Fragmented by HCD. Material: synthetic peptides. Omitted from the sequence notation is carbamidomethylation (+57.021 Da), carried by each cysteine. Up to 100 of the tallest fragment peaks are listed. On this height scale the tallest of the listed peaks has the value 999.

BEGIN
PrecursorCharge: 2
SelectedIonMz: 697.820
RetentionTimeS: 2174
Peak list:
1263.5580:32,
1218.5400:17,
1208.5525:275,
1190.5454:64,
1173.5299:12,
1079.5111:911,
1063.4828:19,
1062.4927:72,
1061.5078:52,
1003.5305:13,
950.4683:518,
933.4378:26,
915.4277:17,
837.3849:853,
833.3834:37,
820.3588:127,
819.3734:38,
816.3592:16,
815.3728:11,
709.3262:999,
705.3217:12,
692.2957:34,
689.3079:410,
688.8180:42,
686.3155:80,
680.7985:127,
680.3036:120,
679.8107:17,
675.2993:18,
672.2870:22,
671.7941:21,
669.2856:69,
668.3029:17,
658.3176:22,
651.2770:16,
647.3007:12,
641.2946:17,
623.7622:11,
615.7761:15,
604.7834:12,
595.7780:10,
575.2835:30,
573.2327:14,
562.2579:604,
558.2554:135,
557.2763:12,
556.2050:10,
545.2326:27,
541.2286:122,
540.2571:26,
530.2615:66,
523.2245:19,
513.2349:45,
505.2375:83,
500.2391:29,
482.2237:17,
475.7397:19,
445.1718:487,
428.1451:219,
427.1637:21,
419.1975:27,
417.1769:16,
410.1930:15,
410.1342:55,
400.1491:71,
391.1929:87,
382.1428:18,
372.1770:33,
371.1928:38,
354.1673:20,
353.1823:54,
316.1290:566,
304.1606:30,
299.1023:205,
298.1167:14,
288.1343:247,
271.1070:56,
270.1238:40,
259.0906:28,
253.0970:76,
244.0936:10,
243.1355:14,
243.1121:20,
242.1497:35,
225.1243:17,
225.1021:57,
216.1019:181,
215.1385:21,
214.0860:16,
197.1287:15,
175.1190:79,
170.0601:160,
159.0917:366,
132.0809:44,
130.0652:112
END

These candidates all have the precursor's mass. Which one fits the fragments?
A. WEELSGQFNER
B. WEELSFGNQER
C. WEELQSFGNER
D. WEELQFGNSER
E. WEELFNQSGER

Best fit: D
b and y ions with a match: 13 for A, 13 for B, 15 for C, 19 for D and 15 for E.

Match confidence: 0.99
Peaks accounted for:
175.1190	y1+
304.1606	y2+
391.1929	y3+
505.2375	y4+
562.2579	y5+
709.3262	y6+
837.3849	y7+
419.1975	y7++
950.4683	y8+
475.7397	y8++
1079.5111	y9+
540.2571	y9++
1208.5525	y10+
604.7834	y10++
316.1290	b2+
445.1718	b3+
558.2554	b4+
686.3155	b5+
833.3834	b6+
545.2326	y5-NH3+
692.2957	y6-NH3+
819.3734	y7-H2O+
820.3588	y7-NH3+
410.1930	y7-H2O++
933.4378	y8-NH3+
1061.5078	y9-H2O+
1062.4927	y9-NH3+
1190.5454	y10-H2O+
595.7780	y10-H2O++
298.1167	b2-H2O+
427.1637	b3-H2O+
668.3029	b5-H2O+
669.2856	b5-NH3+
815.3728	b6-H2O+
816.3592	b6-NH3+
288.1343	a2+
417.1769	a3+
530.2615	a4+
658.3176	a5+
688.8180	p-H2O++
689.3079	p-NH3++
215.1385	int. EL-CO
225.1243	int. EL-H2O
242.1497	int. LQ
243.1355	int. EL
259.0906	int. EE
353.1823	int. ELQ-H2O
354.1673	int. EEL-H2O
371.1928	int. ELQ
372.1770	int. EEL
159.0917	imm. W